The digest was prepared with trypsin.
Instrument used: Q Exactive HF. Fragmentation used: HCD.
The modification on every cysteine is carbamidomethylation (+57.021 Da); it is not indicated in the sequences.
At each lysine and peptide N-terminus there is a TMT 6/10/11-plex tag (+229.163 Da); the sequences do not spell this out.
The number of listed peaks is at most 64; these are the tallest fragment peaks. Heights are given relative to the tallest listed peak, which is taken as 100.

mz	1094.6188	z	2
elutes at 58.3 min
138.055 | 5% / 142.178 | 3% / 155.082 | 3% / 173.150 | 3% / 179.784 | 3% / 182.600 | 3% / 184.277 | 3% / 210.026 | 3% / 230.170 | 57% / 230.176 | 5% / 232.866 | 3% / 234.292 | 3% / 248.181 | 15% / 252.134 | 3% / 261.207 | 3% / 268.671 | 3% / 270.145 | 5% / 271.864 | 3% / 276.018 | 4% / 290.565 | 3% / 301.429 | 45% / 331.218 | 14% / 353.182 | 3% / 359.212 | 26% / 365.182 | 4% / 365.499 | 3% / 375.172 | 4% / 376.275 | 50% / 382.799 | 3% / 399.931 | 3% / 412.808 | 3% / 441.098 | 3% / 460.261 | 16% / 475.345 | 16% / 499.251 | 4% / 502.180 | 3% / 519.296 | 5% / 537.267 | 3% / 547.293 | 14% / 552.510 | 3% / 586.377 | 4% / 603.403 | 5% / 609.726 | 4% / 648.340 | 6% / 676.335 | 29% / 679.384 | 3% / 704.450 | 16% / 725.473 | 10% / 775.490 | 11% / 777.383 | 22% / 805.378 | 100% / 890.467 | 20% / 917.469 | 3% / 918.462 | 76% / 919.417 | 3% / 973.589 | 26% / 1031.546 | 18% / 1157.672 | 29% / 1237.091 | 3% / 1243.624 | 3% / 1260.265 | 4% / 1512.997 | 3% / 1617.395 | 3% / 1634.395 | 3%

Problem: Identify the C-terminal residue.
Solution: Lysine, symbol K.

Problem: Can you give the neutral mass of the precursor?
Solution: The neutral mass is 2187.223 Da, from (m/z − 1.00728) × 2.

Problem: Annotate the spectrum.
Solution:
y1 +K: 376.275
y2 +V: 475.345
y3 +Q: 603.403
y4 +T: 704.450
y5 +A: 775.490
y7 +PT: 973.589
y9 +PS: 1157.672
b1 +E: 359.212
b2 +T: 460.261
b3 +S: 547.293
b4 +E: 676.335
b5 +E: 805.378
b6 +L: 918.462
b7 +L: 1031.546
y3-NH3: 586.377
a1: 331.218
a3: 519.296
a4: 648.340
a5: 777.383
a6: 890.467
internal PTA-H2O: 252.134
internal PTA: 270.145
internal PTATQ: 499.251
cleaved tag: 230.170

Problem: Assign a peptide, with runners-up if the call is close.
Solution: ETSEELLPSPTATQVK
Certainty: 90%

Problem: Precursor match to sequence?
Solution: Taking 1094.6093 as the calculated m/z, the error equals +8.7 ppm.

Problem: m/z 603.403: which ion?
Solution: The signal at m/z 603.403 is annotated y3: the last 3 residues (QVK), charge 1+.

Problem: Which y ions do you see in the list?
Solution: y1, y2, y3, y4, y5, y7 and y9.